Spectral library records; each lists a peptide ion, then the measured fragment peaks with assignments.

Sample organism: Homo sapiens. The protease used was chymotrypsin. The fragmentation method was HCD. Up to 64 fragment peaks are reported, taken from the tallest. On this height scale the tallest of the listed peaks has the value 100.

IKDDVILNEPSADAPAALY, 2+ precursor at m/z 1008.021
169.098	30	int AP
173.092	9	?
178.317	13	?
182.082	16	y1
185.129	15	int AL
227.103	9	int EP
228.135	10	int LN
240.135	69	int APA
244.093	10	int NE
276.102	20	?
295.166	25	y2
302.151	11	?
325.225	23	?
330.131	11	int DDV
353.220	42	int PAAL
357.178	12	int LNE
371.157	23	int PSAD
424.257	9	?
426.200	10	?
442.195	28	int PSADA
443.215	15	int DDVI
458.226	14	int KDDV
482.190	9	?
534.294	100	y5
571.310	48	b5
605.331	18	y6
610.286	13	?
656.400	9	a6
659.316	11	?
660.320	19	?
681.323	23	?
684.395	66	b6
741.381	9	b14²⁺
758.359	41	?
789.907	12	b15²⁺
794.407	33	?
797.480	40	b7
798.365	12	?
800.432	14	?
804.401	14	?
825.425	19	b16²⁺
846.947	10	?
852.432	11	b17-NH3²⁺
860.944	30	b17²⁺
911.523	26	b8
923.523	11	?
927.482	14	?
975.481	58	y10
1023.540	15	b9-NH3
1036.608	11	?
1037.493	16	?
1040.565	71	b9
1150.577	12	?
1255.690	17	?
1279.686	9	?
1295.688	12	b12
1364.709	12	?
1368.666	10	?
1410.715	29	b13
1463.742	12	b14-H2O
1464.730	18	b14-NH3
1481.752	100	b14
1649.838	12	b16
1720.880	20	b17
ID confidence: 99%

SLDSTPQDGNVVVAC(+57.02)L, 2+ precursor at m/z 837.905
159.092	5	?
173.129	11	a2
201.124	13	b2
204.081	9	?
213.088	7	?
215.049	11	?
226.119	5	?
229.101	5	?
229.155	5	?
232.076	54	?
246.128	9	?
248.071	5	?
274.123	18	y2-H2O
275.107	12	?
276.066	24	?
292.134	100	y2
298.141	11	b3-H2O
316.152	17	b3
331.145	15	int VAC(+57.02)
341.147	12	int PQD
363.171	33	y3
449.205	10	?
454.189	5	?
455.216	6	?
462.240	12	y4
468.211	12	?
486.222	18	b5-H2O
504.232	10	b5
512.212	11	int PQDGN
528.311	10	?
557.756	12	?
561.309	6	y5
567.275	5	?
583.285	5	?
594.254	8	?
601.406	44	?
607.291	9	?
611.281	31	int PQDGNV
661.849	5	?
693.323	11	?
710.349	24	?
730.448	14	?
792.392	10	?
809.418	19	?
842.332	8	?
843.533	17	?
880.455	11	?
958.560	10	?
1015.436	8	b10
1052.469	6	?
1055.613	40	?
1061.555	11	?
1096.495	9	b11-H2O
1114.505	28	b11
1118.097	8	?
1136.609	9	?
1142.645	14	?
1171.581	30	y11
1178.542	5	?
1195.564	9	b12-H2O
1213.573	19	b12
1312.642	6	b13
1455.639	6	?
1668.921	6	?
ID confidence: 99%

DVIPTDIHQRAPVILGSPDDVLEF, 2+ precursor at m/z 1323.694
166.086	6	y1
168.066	6	?
178.313	51	?
186.076	10	?
201.124	5	?
204.087	20	?
227.103	11	?
247.111	30	?
274.093	18	?
276.135	7	?
277.119	8	y2-H2O
308.197	11	?
366.140	6	?
407.143	16	?
407.193	11	?
581.294	7	?
619.309	9	?
691.416	6	?
700.352	48	?
723.351	11	?
751.419	6	?
834.390	12	y7
891.459	7	b8
946.416	7	?
956.499	9	?
960.411	6	?
1004.040	6	b19-H2O²⁺
1013.043	11	b19²⁺
1063.349	7	?
1070.556	21	b20²⁺
1077.564	11	?
1081.356	13	?
1082.460	100	?
1091.527	6	y10
1095.617	9	?
1120.092	17	b21²⁺
1126.563	10	?
1160.104	31	y21²⁺
1175.621	7	b10
1176.630	14	b22²⁺
1216.643	7	y22²⁺
1227.439	9	?
1236.056	38	?
1241.154	20	b23²⁺
1246.654	5	b11
1249.448	6	?
1309.660	6	?
1314.678	6	p-H2O²⁺
1315.186	11	p-NH3²⁺
1341.765	6	?
1412.694	5	?
1413.501	15	?
1442.776	8	b13
1444.130	7	?
1478.498	6	?
1483.291	8	?
1496.504	9	?
1508.704	8	?
1509.709	8	?
1555.859	9	b14
1668.943	15	b15
1755.925	5	y16
1803.701	6	?
1812.989	7	b17
ID confidence: 99%